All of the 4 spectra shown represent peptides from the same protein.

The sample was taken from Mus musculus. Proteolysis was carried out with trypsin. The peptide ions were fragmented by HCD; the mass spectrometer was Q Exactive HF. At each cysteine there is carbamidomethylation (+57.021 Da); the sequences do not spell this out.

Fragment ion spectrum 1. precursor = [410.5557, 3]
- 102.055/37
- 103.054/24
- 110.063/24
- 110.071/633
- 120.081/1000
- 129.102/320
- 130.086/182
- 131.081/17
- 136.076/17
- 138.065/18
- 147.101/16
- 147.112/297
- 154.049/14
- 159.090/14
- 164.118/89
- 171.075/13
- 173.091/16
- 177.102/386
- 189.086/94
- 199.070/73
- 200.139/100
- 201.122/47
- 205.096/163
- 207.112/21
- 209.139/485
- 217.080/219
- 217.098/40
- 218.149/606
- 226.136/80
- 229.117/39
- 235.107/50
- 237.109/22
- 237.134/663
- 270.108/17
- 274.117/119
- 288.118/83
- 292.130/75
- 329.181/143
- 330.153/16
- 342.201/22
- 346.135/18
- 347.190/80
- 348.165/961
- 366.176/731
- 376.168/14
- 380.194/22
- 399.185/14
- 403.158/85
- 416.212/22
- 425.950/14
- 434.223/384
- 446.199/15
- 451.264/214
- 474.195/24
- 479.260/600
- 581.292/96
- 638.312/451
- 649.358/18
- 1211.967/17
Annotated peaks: 147.112 -> y1, 218.149 -> y2, 347.190 -> y3, 434.223 -> y4, 581.292 -> y5, 638.312 -> y6, 237.134 -> b2, 366.176 -> b3, 479.260 -> b4, 649.358 -> b6, 129.102 -> y1-H2O, 130.086 -> y1-NH3, 200.139 -> y2-H2O, 201.122 -> y2-NH3, 329.181 -> y3-H2O, 416.212 -> y4-H2O, 110.063 -> b2-H2O++, 348.165 -> b3-H2O, 209.139 -> a2, 451.264 -> a4, 177.102 -> GF-CO internal, 189.086 -> SE-CO internal, 199.070 -> SE-H2O internal, 205.096 -> GF internal, 207.112 -> FS-CO internal, 217.080 -> SE internal, 217.098 -> FS-H2O internal, 229.117 -> VE internal, 235.107 -> FS internal, 270.108 -> SEA-H2O internal, 274.117 -> GFS-H2O internal, 288.118 -> SEA internal, 292.130 -> GFS internal, 342.201 -> VEI internal, 102.055 -> immonium E, 110.071 -> immonium H, 120.081 -> immonium F
Putative peptide: HVEILGFSEAK
Confidence: confident, 99%

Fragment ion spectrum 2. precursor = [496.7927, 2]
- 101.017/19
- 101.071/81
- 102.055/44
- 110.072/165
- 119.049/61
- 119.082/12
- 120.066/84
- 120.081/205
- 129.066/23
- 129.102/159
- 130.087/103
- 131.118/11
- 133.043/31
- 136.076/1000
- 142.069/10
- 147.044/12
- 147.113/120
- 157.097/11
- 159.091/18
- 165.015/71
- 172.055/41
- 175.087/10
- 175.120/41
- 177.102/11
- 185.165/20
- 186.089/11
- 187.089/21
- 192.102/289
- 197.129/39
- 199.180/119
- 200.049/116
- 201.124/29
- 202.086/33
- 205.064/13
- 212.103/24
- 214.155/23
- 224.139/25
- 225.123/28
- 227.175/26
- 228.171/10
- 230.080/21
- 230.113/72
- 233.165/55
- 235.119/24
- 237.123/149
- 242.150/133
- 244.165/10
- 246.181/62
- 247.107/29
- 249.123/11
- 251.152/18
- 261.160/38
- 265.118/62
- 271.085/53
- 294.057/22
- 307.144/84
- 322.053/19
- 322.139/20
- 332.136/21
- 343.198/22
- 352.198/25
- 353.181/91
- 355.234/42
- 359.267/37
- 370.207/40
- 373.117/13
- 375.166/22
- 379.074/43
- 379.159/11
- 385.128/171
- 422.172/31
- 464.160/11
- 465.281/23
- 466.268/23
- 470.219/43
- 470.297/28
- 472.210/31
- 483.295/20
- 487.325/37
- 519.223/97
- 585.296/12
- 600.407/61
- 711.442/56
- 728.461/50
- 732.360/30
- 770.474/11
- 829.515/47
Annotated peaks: 147.113 -> y1, 246.181 -> y2, 359.267 -> y3, 487.325 -> y4, 244.165 -> y4++, 600.407 -> y5, 728.461 -> y6, 829.515 -> y7, 265.118 -> b2, 129.102 -> y1-H2O, 130.087 -> y1-NH3, 228.171 -> y2-H2O, 470.297 -> y4-NH3, 711.442 -> y6-NH3, 247.107 -> b2-H2O, 375.166 -> b3-H2O, 237.123 -> a2, 343.198 -> TQL internal, 355.234 -> LQL internal, 370.207 -> QLQ internal, 483.295 -> QLQL internal, 101.071 -> immonium Q, 136.076 -> immonium Y
Putative peptide: YTQLQLVK
Confidence: confident, 99%

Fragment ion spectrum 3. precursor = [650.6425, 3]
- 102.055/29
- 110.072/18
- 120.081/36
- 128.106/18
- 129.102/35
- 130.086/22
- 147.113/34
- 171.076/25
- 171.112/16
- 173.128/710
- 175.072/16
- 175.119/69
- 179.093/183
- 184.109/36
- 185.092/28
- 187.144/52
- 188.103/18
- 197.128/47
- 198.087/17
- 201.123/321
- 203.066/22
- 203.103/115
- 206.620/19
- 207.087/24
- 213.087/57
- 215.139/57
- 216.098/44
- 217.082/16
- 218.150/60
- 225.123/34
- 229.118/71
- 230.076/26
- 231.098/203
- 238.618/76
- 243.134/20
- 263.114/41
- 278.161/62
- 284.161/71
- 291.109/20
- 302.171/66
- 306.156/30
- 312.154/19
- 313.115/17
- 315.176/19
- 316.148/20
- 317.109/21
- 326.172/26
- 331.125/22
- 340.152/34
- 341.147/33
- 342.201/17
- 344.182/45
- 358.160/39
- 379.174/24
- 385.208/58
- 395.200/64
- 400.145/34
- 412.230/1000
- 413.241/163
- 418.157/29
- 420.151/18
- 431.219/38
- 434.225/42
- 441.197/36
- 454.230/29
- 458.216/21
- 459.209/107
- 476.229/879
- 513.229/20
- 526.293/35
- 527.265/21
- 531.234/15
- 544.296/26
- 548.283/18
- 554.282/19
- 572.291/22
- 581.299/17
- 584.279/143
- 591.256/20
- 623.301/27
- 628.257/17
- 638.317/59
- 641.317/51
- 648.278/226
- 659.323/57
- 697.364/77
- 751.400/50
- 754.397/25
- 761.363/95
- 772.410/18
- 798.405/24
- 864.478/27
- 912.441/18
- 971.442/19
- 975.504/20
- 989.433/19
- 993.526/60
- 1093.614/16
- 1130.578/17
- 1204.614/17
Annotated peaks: 175.119 -> y1, 379.174 -> y3, 476.229 -> y4, 238.618 -> y4++, 591.256 -> y5, 648.278 -> y6, 761.363 -> y7, 201.123 -> b2, 302.171 -> b3, 544.296 -> b5, 659.323 -> b6, 772.410 -> b7, 315.176 -> y3-CH4SO, 412.230 -> y4-CH4SO, 458.216 -> y4-H2O, 206.620 -> y4-CH4SO++, 584.279 -> y6-CH4SO, 697.364 -> y7-CH4SO, 798.405 -> y8-CH4SO, 284.161 -> b3-H2O, 641.317 -> b6-H2O, 754.397 -> b7-H2O, 173.128 -> a2, 171.112 -> LG internal, 175.072 -> SD-CO internal, 185.092 -> DP-CO internal, 187.144 -> LT-CO internal, 188.103 -> NT-CO internal, 197.128 -> LT-H2O internal, 198.087 -> NT-H2O internal, 203.066 -> SD internal, 203.103 -> TE-CO internal, 213.087 -> DP internal, 215.139 -> LT internal, 216.098 -> NT internal, 225.123 -> EL-H2O internal, 229.118 -> LD internal, 230.076 -> DN internal, 231.098 -> TE internal, 243.134 -> EL internal, 313.115 -> DNT-H2O internal, 316.148 -> DLS internal, 317.109 -> SDN internal, 326.172 -> LTE-H2O internal, 331.125 -> DNT internal, 340.152 -> ELD-H2O internal, 342.201 -> LDL internal, 344.182 -> LTE internal, 358.160 -> ELD internal, 418.157 -> SDNT internal, 459.209 -> TELD internal, 102.055 -> immonium E
Putative peptide: SLTELDLSDNTLGDPGM[+15.9949]R
Confidence: fairly confident, 95%

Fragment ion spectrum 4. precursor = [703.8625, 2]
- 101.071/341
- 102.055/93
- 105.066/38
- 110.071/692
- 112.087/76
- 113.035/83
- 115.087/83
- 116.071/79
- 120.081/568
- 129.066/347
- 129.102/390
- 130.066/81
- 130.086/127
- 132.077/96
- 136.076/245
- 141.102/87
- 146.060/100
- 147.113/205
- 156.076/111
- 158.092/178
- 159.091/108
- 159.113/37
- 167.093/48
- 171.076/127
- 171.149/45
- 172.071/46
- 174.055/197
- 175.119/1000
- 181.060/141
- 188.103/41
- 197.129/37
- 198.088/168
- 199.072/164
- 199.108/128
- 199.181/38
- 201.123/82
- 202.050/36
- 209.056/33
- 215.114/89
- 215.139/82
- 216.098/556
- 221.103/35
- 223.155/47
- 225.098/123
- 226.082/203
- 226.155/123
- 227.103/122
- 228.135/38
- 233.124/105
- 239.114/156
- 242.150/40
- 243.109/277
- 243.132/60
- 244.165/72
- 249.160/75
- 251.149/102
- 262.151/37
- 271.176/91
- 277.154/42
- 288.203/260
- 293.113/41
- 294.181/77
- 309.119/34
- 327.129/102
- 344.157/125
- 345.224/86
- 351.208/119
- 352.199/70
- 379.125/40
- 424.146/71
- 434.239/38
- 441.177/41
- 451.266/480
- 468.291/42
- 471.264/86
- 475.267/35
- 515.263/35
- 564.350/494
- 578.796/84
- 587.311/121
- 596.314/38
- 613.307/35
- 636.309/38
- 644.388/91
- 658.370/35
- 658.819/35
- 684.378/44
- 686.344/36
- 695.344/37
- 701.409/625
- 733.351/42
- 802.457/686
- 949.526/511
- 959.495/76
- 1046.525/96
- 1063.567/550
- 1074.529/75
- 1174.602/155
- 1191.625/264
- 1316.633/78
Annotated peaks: 175.119 -> y1, 288.203 -> y2, 451.266 -> y3, 564.350 -> y4, 701.409 -> y5, 351.208 -> y5++, 802.457 -> y6, 949.526 -> y7, 475.267 -> y7++, 1063.567 -> y8, 1191.625 -> y9, 596.314 -> y9++, 216.098 -> b2, 344.157 -> b3, 158.092 -> y1-NH3, 271.176 -> y2-NH3, 434.239 -> y3-NH3, 684.378 -> y5-NH3, 1174.602 -> y9-NH3, 587.311 -> y9-H2O++, 198.088 -> b2-H2O, 199.072 -> b2-NH3, 327.129 -> b3-NH3, 441.177 -> b4-NH3, 188.103 -> a2, 695.344 -> precursor-NH3++, 215.114 -> NQ-CO internal, 221.103 -> TH-H2O internal, 223.155 -> HL-CO internal, 239.114 -> TH internal, 243.109 -> NQ internal, 249.160 -> LY-CO internal, 251.149 -> HL internal, 277.154 -> LY internal, 352.199 -> THL internal, 515.263 -> THLY internal, 101.071 -> immonium Q, 110.071 -> immonium H, 112.087 -> immonium R-NH3, 120.081 -> immonium F, 136.076 -> immonium Y
Putative peptide: TNQNFTHLYLR
Confidence: confident, 99%

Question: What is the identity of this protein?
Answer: NACHT, LRR and PYD domains-containing protein 3 (Nlrp3, Q8R4B8).

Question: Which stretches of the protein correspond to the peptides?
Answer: YTQLQLVK (164-171), HVEILGFSEAK (363-373), SLTELDLSDNTLGDPGMR (739-756), TNQNFTHLYLR (907-917).

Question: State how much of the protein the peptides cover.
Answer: 5% (48 of 1033 residues).